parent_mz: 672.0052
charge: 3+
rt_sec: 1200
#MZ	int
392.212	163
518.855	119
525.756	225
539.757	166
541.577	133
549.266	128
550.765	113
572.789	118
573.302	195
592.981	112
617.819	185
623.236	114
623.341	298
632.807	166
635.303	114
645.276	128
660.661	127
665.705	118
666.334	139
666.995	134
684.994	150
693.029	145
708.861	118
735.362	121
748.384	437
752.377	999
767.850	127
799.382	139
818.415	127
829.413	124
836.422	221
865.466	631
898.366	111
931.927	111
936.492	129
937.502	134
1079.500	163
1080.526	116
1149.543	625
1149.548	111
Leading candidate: FKTEEISNEALEEFISK (highly likely, 90%)
PTMs: none
Monoisotopic mass: 2012.9943 Da
Bonds covered: 6 of 16
Protein's organism: Saccharomyces cerevisiae
Order taken from the database: F1-E5, S7-E9, E13-K17
Peak annotations:
m/z 539.757: b9 2+
m/z 623.341: y5
m/z 635.303: b5
m/z 666.334: precursor-NH3 3+
m/z 735.362: y6-NH3
m/z 748.384: b6
m/z 752.377: y6
m/z 865.466: y7
m/z 1149.543: b10

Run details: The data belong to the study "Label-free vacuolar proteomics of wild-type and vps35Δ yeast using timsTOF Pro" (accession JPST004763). organism=Saccharomyces cerevisiae. Sample details: strain: BY4741; material: isolated vacuoles; genotype: vps35 deletion; time: stationary phase. The protein sample was treated with trypsin for digestion. Data were collected on timsTOF Pro.